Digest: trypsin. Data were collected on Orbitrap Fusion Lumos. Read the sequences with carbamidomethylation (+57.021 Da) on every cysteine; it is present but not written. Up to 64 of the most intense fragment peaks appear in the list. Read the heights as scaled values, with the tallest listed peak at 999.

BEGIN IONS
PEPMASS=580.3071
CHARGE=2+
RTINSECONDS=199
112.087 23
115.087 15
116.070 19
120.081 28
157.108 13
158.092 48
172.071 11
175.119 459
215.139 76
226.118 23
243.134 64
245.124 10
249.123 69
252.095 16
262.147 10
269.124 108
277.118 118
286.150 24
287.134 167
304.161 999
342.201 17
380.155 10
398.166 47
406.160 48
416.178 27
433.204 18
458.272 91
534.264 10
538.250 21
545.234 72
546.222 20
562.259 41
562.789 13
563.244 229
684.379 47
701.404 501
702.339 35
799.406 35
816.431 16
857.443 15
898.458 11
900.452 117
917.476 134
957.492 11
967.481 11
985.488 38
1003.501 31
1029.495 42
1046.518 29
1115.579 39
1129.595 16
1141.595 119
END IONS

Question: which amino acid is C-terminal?
Arginine (R)

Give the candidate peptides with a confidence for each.
LETDSRPVSR
Confidence: very strong, 99%

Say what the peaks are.
imm R-NH3 112.087
y1-H2O 157.108
y1-NH3 158.092
y1 175.119
a2 215.139
b2 243.134
y2-NH3 245.124
y2 262.147
y6-H2O++ 342.201
y4 458.272
y6-NH3 684.379
y6 701.404
b6 702.339
y7 816.431
b8 898.458
y8-NH3 900.452
y8 917.476
a9 957.492
b9-H2O 967.481
b9 985.488
y9-NH3 1029.495
y9 1046.518

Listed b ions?
b2, b6, b8 and b9.